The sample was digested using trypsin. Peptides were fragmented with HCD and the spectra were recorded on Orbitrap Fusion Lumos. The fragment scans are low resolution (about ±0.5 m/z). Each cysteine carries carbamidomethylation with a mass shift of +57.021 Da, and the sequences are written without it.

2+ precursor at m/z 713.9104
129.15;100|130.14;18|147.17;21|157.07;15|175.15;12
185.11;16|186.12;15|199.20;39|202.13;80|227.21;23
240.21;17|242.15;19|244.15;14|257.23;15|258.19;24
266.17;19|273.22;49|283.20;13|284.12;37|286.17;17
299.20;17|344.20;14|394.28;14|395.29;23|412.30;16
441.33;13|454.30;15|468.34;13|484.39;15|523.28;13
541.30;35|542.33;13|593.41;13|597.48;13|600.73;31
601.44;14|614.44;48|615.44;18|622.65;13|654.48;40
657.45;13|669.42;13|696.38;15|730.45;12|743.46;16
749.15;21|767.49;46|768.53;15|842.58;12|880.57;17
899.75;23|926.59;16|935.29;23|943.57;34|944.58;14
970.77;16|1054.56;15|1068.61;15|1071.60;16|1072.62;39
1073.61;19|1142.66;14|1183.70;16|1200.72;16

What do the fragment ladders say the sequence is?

The precursor at m/z 713.9104 with charge 2+ has a neutral mass of 1425.806 Da.

With water plus a proton (19.018) as the starting point, the y ladder from the C-terminus reads:
y1 147.17: +128.15 = K/Q
y(n) 614.44: +467.27 = residues left unassigned
y(n) 743.46: +129.02 = E
y(n) 842.58: +99.12 = V
y(n) 943.57: +100.99 = T
y(n) 1072.62: +129.05 = E
y(n) 1200.72: +128.10 = K/Q
Mass difference, last y ion to MH+: 226.09 = a gap (could be E + P, or L/I + L/I, in either order)

b series, N-terminal end first, starting from the mass of a proton (1.007):
b2 227.21: +226.20 = a gap (could be E + P, or L/I + L/I, in either order)
b4 484.39: +257.18 = a gap (could be A + W, or C(+57.02) + P, or E + K/Q, or R + T, in either order)

Combined: <226.20>(K/Q)ETVE<467.27>(K/Q). These steps give only the mass of each gap.

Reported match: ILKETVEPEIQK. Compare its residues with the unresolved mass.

IL weighs 226.168, for the gap of 226.20.
PEIQ weighs 467.238, for the gap of 467.27.
The whole peptide comes to 1425.808 Da, against 1425.806 measured.

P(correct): 0.99
Annotation: 147.17 y1; 614.44 y5; 743.46 y6; 842.58 y7; 943.57 y8; 1072.62 y9; 1200.72 y10; 600.73 y10²⁺; 657.45 y11²⁺; 227.21 b2; 484.39 b4; 129.15 y1-H2O; 257.23 y2-H2O; 258.19 y2-NH3; 1054.56 y9-H2O; 1183.70 y10-NH3; 199.20 a2; 615.44 y5 M+1; 944.58 y8 M+1; 1073.61 y9 M+1